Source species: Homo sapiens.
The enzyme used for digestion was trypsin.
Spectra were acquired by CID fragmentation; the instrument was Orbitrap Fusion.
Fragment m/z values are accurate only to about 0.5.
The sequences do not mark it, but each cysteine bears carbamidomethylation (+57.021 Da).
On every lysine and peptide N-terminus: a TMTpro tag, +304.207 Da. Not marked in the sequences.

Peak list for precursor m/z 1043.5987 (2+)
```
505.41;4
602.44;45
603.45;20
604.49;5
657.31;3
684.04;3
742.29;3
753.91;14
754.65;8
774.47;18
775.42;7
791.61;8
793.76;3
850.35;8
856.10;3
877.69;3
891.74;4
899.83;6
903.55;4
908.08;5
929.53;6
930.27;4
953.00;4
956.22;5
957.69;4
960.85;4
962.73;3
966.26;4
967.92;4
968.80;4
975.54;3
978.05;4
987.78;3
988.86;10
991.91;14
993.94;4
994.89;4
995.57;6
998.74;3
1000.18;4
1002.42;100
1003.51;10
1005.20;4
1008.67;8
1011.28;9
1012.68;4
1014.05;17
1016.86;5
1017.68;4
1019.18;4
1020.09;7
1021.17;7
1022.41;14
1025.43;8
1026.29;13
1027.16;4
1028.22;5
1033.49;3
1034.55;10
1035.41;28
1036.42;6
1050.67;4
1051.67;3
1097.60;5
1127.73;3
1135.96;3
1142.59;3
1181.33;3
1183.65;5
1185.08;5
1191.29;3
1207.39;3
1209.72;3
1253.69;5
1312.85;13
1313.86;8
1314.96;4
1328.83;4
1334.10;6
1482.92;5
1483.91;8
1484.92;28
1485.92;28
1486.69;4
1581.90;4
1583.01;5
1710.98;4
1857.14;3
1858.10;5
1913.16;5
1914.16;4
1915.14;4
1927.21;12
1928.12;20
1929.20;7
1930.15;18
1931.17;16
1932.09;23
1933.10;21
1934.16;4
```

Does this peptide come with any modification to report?
No modification to report.

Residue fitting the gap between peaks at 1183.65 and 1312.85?
Spacing 129.20 -> glutamate (E), residue mass 129.04.

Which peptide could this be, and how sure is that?
AEVKFEGDTLVNR
ID confidence: 0.99

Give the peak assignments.
505.41 → b2
602.44 → y5
603.45 → y5 iso1
774.47 → y7
775.42 → y7 iso1
850.35 → b10++
903.55 → y8
1008.67 → a4
1033.49 → y9-NH3
1034.55 → precursor-H2O++
1050.67 → y9
1051.67 → y9 iso1
1183.65 → b5
1312.85 → b6
1313.86 → b6 iso1
1482.92 → y10
1484.92 → b8
1485.92 → b8 iso1
1581.90 → y11
1583.01 → y11 iso1
1710.98 → y12

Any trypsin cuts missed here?
The missed-cleavage count is 1, with no cut after K4.